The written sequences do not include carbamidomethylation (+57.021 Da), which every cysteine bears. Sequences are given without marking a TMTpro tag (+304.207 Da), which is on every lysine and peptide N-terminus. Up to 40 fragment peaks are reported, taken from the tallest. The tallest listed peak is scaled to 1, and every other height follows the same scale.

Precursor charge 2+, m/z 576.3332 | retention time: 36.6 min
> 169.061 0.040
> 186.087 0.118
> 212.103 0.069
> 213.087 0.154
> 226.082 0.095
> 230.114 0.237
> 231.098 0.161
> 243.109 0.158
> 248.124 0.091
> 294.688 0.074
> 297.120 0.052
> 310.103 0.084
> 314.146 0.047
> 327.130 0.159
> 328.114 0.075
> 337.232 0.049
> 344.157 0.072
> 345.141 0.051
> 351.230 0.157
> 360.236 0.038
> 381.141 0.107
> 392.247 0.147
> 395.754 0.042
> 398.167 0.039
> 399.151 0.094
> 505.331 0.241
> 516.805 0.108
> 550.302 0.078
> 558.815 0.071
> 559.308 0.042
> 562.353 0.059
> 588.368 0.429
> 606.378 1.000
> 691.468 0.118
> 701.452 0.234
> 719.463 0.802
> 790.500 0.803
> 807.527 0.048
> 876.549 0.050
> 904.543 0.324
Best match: SITIANQT
Assignment confidence: confident, 99%
Molecular formula: C43[13C]7H87N11[15N]2O17; Theoretical neutral mass: 1150.6518 Da; Matched intensity: 75%; Bond coverage: 6 of 7; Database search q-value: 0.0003; Source protein: Dihydropyrimidinase-related protein 2 (Dpysl2, O08553); Position in protein: 239-246; Protein's organism: Mus musculus; Neutral mass: 1150.652 Da; Order taken from the database: Q7-T8
Labelled peaks:
ion	m/z
int AN	186.087
y2-H2O	230.114
y2-NH3	231.098
int NQ	243.109
y2	248.124
int ANQ	314.146
y3-H2O	344.157
y3-NH3	345.141
b1	392.247
b2	505.331
b3-H2O	588.368
b3	606.378
a4	691.468
b4-H2O	701.452
b4	719.463
b5	790.500
a6	876.549
b6	904.543

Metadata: Species of origin: Mus musculus. The sample: extract: streptavidin-enriched biotinylated proteins; fraction: fraction 5. Proteolytic enzyme: trypsin. The fragmentation method was HCD.